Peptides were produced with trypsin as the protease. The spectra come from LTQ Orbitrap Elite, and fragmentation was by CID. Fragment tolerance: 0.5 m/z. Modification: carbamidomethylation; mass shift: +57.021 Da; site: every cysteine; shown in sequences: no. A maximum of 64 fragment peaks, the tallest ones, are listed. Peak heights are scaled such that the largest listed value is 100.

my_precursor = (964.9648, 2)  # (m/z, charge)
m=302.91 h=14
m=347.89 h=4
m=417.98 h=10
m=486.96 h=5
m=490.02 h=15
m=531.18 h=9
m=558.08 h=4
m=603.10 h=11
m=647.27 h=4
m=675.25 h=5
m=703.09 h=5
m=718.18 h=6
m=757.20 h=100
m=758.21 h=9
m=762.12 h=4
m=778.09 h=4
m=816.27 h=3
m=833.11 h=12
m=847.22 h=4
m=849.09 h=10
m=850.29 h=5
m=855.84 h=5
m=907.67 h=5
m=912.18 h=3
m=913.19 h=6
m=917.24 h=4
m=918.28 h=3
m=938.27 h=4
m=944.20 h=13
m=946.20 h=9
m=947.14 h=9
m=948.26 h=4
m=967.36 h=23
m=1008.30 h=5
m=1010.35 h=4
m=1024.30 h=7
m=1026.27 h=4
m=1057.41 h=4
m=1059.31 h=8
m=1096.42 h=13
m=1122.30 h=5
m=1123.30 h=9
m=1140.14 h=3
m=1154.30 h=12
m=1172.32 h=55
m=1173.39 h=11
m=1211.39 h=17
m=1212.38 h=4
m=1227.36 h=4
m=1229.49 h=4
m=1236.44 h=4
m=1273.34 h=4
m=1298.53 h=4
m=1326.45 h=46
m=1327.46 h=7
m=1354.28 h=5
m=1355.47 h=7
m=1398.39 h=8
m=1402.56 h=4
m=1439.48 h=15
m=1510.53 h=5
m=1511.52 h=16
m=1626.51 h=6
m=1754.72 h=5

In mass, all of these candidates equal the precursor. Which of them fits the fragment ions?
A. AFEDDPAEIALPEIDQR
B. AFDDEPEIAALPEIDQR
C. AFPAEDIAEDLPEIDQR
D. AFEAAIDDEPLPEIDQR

D: AFEAAIDDEPLPEIDQR. Ion matches (b and y): 13 for A, 13 for B, 14 for C and 22 for D.

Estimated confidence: near certain, 99%
Ion assignments:
y2 302.91
y3 417.98
y4 531.18
y6 757.20
y8 967.36
y9 1096.42
y10 1211.39
y11 1326.45
y12 1439.48
y13 1510.53
y15^2 855.84
b3 347.89
b5 490.02
b6 603.10
b7 718.18
b8 833.11
b10 1059.31
b11 1172.32
b13 1398.39
b14 1511.52
b15 1626.51
b16 1754.72
b9-18 944.20
b11-18 1154.30
y6+i 758.21
b11+i 1173.39
y10+i 1212.38
y11+i 1327.46